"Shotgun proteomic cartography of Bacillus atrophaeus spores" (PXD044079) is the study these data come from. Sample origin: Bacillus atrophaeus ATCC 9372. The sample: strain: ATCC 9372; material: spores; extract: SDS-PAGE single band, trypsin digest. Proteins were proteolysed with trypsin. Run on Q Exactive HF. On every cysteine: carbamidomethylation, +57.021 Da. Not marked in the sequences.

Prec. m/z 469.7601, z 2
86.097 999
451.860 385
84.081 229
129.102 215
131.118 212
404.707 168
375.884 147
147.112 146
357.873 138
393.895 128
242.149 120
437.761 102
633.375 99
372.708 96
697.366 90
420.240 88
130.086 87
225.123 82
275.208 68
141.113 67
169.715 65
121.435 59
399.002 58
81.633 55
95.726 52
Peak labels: 147.112 y1 +K, 275.208 y2 +K, 697.366 y5 +QM[+15.9949]F, 242.149 b2 +IQ, 129.102 y1-H2O, 130.086 y1-NH3, 633.375 y5-CH4SO, 404.707 y6-NH3++, 225.123 b2-NH3, 437.761 precursor-CH4SO++, 84.081 immonium K-NH3, 86.097 immonium L/I
Putative peptide: IQQM[+15.9949]FKK
Confidence: 95%
Modifications: oxidation on M4; Chemical formula: C42H71N11O11S; Theoretical neutral mass: 937.5055 Da; Intensity explained: 61%; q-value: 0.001; Source protein: YtfJ (BATR1942_12485, A0ABN3ZEK2); Protein's organism: Bacillus atrophaeus; Measured neutral mass: 937.506 Da